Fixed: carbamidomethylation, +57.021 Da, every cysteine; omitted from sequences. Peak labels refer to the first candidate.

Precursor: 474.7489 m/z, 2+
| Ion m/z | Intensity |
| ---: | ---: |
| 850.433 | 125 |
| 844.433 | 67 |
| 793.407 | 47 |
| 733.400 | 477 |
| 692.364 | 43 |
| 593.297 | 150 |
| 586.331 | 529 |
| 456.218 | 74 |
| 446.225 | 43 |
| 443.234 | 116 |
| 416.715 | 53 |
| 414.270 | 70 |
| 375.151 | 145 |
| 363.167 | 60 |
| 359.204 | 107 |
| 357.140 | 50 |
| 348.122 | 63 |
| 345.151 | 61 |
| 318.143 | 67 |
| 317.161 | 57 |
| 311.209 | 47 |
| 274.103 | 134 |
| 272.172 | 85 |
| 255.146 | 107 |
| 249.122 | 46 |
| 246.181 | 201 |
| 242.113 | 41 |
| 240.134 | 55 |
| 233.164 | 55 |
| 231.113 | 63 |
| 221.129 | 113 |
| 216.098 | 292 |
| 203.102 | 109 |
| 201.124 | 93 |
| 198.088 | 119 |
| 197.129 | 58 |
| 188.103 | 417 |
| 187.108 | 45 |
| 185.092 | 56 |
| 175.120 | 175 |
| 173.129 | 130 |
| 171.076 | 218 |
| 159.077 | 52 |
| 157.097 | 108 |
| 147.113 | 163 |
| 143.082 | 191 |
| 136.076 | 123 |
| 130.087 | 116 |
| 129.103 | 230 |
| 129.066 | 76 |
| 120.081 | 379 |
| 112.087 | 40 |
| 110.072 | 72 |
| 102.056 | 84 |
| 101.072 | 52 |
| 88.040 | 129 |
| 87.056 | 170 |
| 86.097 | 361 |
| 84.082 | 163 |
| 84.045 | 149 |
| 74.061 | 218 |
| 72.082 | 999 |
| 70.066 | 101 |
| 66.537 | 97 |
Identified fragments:
- 175.12: y1
- 272.17: y2
- 359.20: y3
- 586.33: y5
- 733.40: y6
- 216.10: b2
- 363.17: b3
- 255.15: y2-NH3
- 456.22: y4-NH3
- 198.09: b2-H2O
- 87.06: a1
- 188.10: a2
- 70.07: imm. P
- 74.06: imm. T
- 86.10: imm. L/I
- 112.09: imm. R-NH3
- 120.08: imm. F
Peptide call: NTFLNSPR (0.99)
Modified residues: none | Molecular formula: C41H65N13O13 | Monoisotopic mass: 947.4825 Da | Error: +0.8 ppm | Bond coverage: 5 of 7 | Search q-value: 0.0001 | Protein: Methylenetetrahydrofolate--tRNA-(uracil-5-)-methyltransferase TrmFO (trmFO, A1B9F0) | Taxon: Paracoccus denitrificans

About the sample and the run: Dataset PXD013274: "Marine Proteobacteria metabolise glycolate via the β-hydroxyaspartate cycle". Sample source (organism): Paracoccus denitrificans PD1222. The sample: strain: PD1222; material: cells; time: mid-exponential phase; extract: SDS lysate, tryptic peptides (SP3). The sample was digested using trypsin. MS used: Q Exactive.